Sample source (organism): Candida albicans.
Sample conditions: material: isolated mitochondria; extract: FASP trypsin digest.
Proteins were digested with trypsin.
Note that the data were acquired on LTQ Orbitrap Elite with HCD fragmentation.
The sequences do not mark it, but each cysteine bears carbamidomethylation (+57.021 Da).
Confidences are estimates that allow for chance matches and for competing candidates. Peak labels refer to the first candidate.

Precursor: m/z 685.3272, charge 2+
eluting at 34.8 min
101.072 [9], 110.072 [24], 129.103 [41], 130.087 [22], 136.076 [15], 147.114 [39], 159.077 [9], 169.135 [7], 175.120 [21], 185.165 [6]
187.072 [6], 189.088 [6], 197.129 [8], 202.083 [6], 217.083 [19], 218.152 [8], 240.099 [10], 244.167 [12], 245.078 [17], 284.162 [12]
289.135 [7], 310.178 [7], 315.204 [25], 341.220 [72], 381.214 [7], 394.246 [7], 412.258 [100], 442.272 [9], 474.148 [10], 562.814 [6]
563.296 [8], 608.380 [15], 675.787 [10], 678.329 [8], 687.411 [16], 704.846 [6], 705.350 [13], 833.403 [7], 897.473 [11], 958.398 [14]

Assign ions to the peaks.
y1 147.114, y2 218.152, y3 315.204, y4 412.258, y6 608.380, y10++ 563.296, b2 245.078, b4 474.148, b8 958.398, y1-H2O 129.103, y1-NH3 130.087, y4-H2O 394.246, a2 217.083, internal PV-CO 169.135, internal PV 197.129, internal CK 289.135

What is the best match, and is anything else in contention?
#1 DENDCKPVPPAK | secure

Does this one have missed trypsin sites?
Missed sites: 0.

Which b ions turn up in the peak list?
b2, b4 and b8.

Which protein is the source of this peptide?
Succinate dehydrogenase [ubiquinone] flavoprotein subunit, mitochondrial (SDH12, Q5A1E8), residues 627 to 638.